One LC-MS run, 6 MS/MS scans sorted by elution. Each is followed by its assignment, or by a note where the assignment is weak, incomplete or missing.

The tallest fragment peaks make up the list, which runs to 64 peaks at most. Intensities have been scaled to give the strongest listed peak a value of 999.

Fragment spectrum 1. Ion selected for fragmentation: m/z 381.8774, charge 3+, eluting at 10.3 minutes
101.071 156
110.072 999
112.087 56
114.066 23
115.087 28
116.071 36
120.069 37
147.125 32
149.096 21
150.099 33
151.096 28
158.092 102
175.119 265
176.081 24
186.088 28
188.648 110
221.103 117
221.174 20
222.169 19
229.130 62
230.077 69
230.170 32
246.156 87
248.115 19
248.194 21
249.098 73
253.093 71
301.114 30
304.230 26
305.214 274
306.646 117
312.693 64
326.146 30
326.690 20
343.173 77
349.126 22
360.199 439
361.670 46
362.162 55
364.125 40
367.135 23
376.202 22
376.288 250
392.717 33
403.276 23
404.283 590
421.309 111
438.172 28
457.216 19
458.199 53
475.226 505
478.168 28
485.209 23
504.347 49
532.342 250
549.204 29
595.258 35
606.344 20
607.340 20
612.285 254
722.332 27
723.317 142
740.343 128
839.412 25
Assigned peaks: 110.07: H immonium | 404.28: b1 | 475.23: y4 | 360.20: y3 | 305.21: tag ion | 175.12: y1 | 612.29: y5 | 376.29: a1 | 532.34: b2 | 101.07: Q immonium | 723.32: y6-NH3 | 740.34: y6 | 306.65: y5++ | 158.09: y1-NH3 | 246.16: y2 | 343.17: y3-NH3 | 253.09: internal HD | 230.08: internal DN | 229.13: y2-NH3 | 112.09: R-NH3 immonium | 362.16: y6-NH3++ | 458.20: y4-NH3 | 504.35: a2 | 361.67: y6-H2O++ | 595.26: y5-NH3 | 392.72: b4++ | 301.11: internal DNA | 186.09: internal NA | 438.17: internal HDNA | 722.33: y6-H2O | 367.14: internal HDN | 376.20: p-NH3+++ | 326.69: b3-NH3++ | 457.22: y4-H2O
Plausible peptides:
- (tmtpro)-VQHDNAR (0.99)
Formula: C41[13C]7H79N15[15N]2O15; Matched intensity: 83%; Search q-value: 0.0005

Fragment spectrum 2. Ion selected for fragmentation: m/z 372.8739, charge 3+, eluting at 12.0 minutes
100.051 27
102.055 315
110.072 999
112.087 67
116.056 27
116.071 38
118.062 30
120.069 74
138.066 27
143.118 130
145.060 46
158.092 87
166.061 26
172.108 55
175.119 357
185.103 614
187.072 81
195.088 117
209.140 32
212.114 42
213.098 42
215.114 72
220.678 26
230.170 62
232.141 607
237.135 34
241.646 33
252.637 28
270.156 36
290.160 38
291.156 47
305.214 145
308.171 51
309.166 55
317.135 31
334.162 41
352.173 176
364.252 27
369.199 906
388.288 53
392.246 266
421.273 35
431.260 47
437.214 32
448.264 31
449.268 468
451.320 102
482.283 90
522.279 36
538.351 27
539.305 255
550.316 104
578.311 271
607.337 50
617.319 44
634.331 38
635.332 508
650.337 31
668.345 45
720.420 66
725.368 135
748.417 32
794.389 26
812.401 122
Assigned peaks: 110.07: H immonium | 369.20: y3 | 185.10: y3++ | 232.14: y2 | 635.33: b4 | 449.27: b2 | 175.12: y1 | 102.06: E immonium | 578.31: b3 | 392.25: b1 | 539.31: y5 | 352.17: y3-NH3 | 305.21: tag ion | 725.37: y7 | 195.09: internal HG | 550.32: a3 | 482.28: y4 | 158.09: y1-NH3 | 187.07: internal GE | 215.11: y2-NH3 | 112.09: R-NH3 immonium | 720.42: a5 | 308.17: internal GIH | 607.34: a4 | 431.26: b2-H2O | 668.35: y6 | 617.32: b4-H2O | 522.28: y5-NH3 | 270.16: y5++ | 421.27: a2 | 241.65: y4++ | 437.21: internal EGIH | 748.42: b5 | 650.34: y6-H2O | 364.25: a1
Plausible peptides:
- (tmtpro)-SGEGIHGR (0.99)
Formula: C40[13C]7H78N14[15N]2O15; Matched intensity: 84%; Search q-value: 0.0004

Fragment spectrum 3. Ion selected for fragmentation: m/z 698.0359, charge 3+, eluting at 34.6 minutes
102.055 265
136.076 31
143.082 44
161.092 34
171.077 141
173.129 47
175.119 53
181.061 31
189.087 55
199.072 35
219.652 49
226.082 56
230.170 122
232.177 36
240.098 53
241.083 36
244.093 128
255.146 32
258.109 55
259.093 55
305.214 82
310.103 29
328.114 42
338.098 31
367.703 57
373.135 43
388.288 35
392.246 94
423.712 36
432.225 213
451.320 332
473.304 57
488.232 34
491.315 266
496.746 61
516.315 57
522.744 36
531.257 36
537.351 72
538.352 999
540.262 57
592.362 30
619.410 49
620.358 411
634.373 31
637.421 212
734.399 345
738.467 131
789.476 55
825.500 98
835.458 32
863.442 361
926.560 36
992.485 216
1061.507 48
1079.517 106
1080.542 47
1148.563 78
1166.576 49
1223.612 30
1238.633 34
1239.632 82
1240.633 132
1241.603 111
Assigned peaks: 538.35: y2 | 620.36: b3 | 863.44: b5 | 734.40: b4 | 451.32: y1 | 491.32: b2 | 102.06: E immonium | 992.49: b6 | 637.42: y3 | 171.08: internal ST-H2O | 738.47: y4 | 244.09: internal EN | 1079.52: b7 | 825.50: y5 | 392.25: b1 | 305.21: tag ion | 473.30: b2-H2O | 226.08: internal EN-H2O | 259.09: internal EE | 189.09: internal ST | 619.41: y3-H2O | 1061.51: b7-H2O | 373.14: internal ENE | 241.08: internal EE-H2O | 161.09: internal ST-CO | 592.36: a3
Plausible peptides:
- (tmtpro)-SVENEESSTSTVSK(tmtpro) (0.99)
Formula: C74[13C]14H148N18[15N]4O35; Matched intensity: 69%; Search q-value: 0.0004

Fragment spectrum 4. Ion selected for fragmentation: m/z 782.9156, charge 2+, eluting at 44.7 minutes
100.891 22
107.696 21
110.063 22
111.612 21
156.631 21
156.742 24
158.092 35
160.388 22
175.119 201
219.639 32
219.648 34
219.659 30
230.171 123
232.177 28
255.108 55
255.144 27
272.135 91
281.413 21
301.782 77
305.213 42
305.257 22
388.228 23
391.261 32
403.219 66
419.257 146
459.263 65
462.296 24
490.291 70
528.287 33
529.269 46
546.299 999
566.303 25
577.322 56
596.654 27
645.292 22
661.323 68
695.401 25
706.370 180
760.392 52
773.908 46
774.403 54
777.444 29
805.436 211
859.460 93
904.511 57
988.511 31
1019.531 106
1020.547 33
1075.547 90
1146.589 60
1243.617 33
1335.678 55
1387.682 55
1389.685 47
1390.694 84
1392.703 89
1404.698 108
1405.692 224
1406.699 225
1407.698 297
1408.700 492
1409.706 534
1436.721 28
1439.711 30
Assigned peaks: 546.30: y5 | 805.44: b5 | 175.12: y1 | 706.37: b4 | 419.26: b1 | 1019.53: b7 | 859.46: y8 | 272.14: y2-NH3 | 1075.55: y10 | 1390.69: b11 | 490.29: b2 | 661.32: y6 | 459.26: y4 | 1146.59: y11 | 904.51: b6 | 577.32: b3 | 774.40: p-NH3++ | 760.39: y7 | 529.27: y5-NH3 | 773.91: p-H2O++ | 305.21: tag ion | 158.09: y1-NH3 | 528.29: y5-H2O | 391.26: a1 | 988.51: y9 | 777.44: a5 | 462.30: a2 | 388.23: y3
Plausible peptides:
- (tmtpro)-NASEVVDSAVNR (0.99)
Formula: C58[13C]7H110N18[15N]2O24; Matched intensity: 50%; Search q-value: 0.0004

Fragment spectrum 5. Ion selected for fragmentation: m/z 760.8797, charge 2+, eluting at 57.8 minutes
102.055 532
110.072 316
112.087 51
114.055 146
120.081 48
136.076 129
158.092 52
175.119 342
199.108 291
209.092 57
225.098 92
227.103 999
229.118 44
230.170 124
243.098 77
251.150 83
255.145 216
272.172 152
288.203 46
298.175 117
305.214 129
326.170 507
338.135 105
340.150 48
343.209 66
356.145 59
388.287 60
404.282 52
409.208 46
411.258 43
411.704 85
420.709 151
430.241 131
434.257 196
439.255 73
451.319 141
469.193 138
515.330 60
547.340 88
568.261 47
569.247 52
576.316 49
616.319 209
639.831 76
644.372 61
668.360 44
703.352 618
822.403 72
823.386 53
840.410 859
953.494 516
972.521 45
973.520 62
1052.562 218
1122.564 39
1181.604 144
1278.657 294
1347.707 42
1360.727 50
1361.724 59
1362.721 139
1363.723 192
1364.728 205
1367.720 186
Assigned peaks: 227.10: internal EP | 840.41: y7 | 703.35: y6 | 102.06: E immonium | 953.49: y8 | 326.17: internal PEV | 175.12: y1 | 110.07: H immonium | 1278.66: y11 | 199.11: internal EP-CO | 1052.56: y9 | 255.15: y2-NH3 | 616.32: y5 | 272.17: y2 | 420.71: y7++ | 114.06: b1 | 1181.60: y10 | 469.19: b4 | 430.24: y4 | 338.14: internal EPE-H2O | 225.10: internal HS | 411.70: y7-H2O++ | 251.15: internal IH | 243.10: b2 | 639.83: y11++ | 439.26: internal PEVI | 822.40: y7-H2O | 343.21: y3 | 356.15: internal EPE | 209.09: internal EP-H2O | 823.39: y7-NH3 | 158.09: y1-NH3 | 112.09: R-NH3 immonium | 576.32: internal PEVIH | 340.15: b3 | 568.26: b5 | 229.12: internal EV
Plausible peptides:
- (ac)-AEPEVIHSWSAPR (0.99)
Formula: C68H101N19O21; Matched intensity: 76%; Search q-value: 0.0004

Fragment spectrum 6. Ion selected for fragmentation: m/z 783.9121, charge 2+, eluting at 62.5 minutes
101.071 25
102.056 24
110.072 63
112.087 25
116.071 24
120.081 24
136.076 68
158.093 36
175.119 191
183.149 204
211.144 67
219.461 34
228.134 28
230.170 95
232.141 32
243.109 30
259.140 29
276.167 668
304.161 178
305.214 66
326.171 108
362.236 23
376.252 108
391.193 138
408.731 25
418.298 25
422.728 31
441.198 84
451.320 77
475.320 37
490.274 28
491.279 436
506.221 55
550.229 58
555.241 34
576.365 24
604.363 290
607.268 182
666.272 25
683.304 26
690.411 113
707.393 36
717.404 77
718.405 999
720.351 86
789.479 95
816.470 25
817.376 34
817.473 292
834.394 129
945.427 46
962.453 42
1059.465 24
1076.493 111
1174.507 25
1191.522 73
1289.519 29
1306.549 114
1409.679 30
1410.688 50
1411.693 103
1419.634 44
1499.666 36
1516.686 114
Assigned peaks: 175.12: y1 | 304.16: y2 | 305.21: tag ion | 550.23: y4 | 475.32: b2 | 158.09: y1-NH3 | 112.09: R-NH3 immonium | 101.07: Q immonium | 102.06: E immonium | 362.24: b1
Plausible peptides:
- (tmtpro)-GILSVQDMDER (0.75)

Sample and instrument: The sample derives from Arabidopsis thaliana. Conditions of this sample: material: seedlings; medium: MS solid medium. Proteolytic enzyme: trypsin. Fragment spectra were generated by HCD and measured on Q Exactive HF.